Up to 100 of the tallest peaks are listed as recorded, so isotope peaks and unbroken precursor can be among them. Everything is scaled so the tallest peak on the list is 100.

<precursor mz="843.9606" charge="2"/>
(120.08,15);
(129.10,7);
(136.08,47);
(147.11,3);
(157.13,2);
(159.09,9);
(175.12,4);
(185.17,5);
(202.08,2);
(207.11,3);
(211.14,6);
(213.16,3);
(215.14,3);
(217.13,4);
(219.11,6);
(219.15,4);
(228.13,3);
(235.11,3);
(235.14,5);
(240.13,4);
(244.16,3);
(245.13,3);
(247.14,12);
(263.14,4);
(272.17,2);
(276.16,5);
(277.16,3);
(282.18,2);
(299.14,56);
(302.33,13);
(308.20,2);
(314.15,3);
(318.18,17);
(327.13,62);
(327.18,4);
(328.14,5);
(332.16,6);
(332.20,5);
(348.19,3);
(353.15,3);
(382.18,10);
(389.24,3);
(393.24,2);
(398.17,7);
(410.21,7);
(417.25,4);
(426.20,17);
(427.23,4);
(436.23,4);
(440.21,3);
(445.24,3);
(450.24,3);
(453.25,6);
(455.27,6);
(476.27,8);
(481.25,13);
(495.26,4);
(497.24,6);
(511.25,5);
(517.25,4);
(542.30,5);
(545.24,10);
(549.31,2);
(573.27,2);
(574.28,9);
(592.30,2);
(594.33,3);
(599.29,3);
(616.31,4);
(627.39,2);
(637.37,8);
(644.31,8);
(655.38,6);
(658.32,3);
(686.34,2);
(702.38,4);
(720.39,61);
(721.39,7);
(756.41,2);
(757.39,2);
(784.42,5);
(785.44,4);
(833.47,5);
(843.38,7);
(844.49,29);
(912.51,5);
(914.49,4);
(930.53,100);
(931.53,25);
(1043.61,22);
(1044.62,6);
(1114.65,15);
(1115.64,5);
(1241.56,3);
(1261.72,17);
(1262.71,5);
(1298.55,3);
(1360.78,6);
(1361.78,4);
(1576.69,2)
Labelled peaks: y1 = 147.11; y2 = 276.16; y3 = 389.24; y4 = 476.27; y6 = 720.39; y7 = 833.47; y8 = 930.53; y9 = 1043.61; y10 = 1114.65; y11 = 1261.72; y12 = 1360.78; b2 = 327.13; b3 = 426.20; b4 = 573.27; b5 = 644.31; b6 = 757.39; y1-H2O = 129.10; y6-H2O = 702.38; y8-H2O = 912.51; a2 = 299.14; a5 = 616.31; internal FS-CO = 207.11; internal IP = 211.14; internal PF-CO = 217.13; internal FA = 219.11; internal VF-CO = 219.15; internal FS = 235.11; internal YV-CO = 235.14; internal PF = 245.13; internal VF = 247.14; internal YV = 263.14; internal AIP = 282.18; internal PLP = 308.20; internal PFS-H2O = 314.15; internal VFA = 318.18; internal PFS = 332.16; internal FAI = 332.20; internal FSI = 348.19; internal YVF = 410.21; internal LPFS = 445.24; internal PLPF = 455.27; internal YVFA = 481.25; internal PLPFS = 542.30; internal PFSIE = 574.28; internal PLPFSI = 655.38; imm F = 120.08; imm Y = 136.08; b2 M+1 = 328.14; y6 M+1 = 721.39; y8 M+1 = 931.53; y9 M+1 = 1044.62; y11 M+1 = 1262.71; y12 M+1 = 1361.78
Leading candidate: YYVFAIPLPFSIEK (99%)
Modified residues: none
Chemical formula: C86H123N15O20
Backbone bonds with an ion: 11 of 13
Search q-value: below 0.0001
Species: Giardia duodenalis
Neutral mass: 1685.907 Da
Residues the ladder does not order: P9-F10

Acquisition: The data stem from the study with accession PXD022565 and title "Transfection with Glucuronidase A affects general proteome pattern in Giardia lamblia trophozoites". Species: Giardia duodenalis assemblage B. Experimental condition: strain: WBC6; material: trophozoites; genotype: wild type (untransfected); medium: modified TYI-S-33. The digesting enzyme was trypsin. Fragmentation: HCD; instrument: Q Exactive HF.